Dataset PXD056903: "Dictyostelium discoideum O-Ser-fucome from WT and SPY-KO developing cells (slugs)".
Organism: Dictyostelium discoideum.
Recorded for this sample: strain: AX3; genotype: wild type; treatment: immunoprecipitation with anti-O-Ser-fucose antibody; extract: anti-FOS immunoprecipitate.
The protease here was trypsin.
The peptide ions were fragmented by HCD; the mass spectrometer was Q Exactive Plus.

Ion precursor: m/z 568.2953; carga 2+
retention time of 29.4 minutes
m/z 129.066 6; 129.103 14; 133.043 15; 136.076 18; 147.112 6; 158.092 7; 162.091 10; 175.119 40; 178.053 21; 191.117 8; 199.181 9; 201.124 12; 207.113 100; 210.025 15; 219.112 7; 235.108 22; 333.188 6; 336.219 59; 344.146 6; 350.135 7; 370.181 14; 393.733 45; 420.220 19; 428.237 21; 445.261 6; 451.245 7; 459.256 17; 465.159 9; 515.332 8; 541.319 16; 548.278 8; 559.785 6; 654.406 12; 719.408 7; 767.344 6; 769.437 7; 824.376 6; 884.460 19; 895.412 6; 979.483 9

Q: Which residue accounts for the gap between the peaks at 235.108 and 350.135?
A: The gap amounts to 115.027; the matching residue is aspartate (D) at residue mass 115.027.

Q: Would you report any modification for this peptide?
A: No.

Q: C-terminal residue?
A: It is arginine (R).

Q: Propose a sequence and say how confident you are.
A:
1) SFDDLINRR - 0.98

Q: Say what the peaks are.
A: y1 +R 175.119, y3 +NR 445.261, y5^2 +LI 336.219, y6^2 +D 393.733, y7^2 +D 451.245, b2 +SF 235.108, b3 +D 350.135, b4 +D 465.159, y1-17 158.092, y3-17 428.237, y4-17 541.319, y5-17 654.406, y6-17 769.437, y7-17 884.460, a2 207.113, prec-17^2 559.785, DDL internal 344.146

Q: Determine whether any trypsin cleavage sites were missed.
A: The count is 1, after R8.

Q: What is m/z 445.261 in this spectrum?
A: The ion y3 accounts for m/z 445.261: the last 3 residues (NRR), charge 1+.

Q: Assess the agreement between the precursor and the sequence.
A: The calculated m/z comes out at 568.2964, for an error of -1.9 ppm.

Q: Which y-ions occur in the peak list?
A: y1, y3, y5, y6 and y7.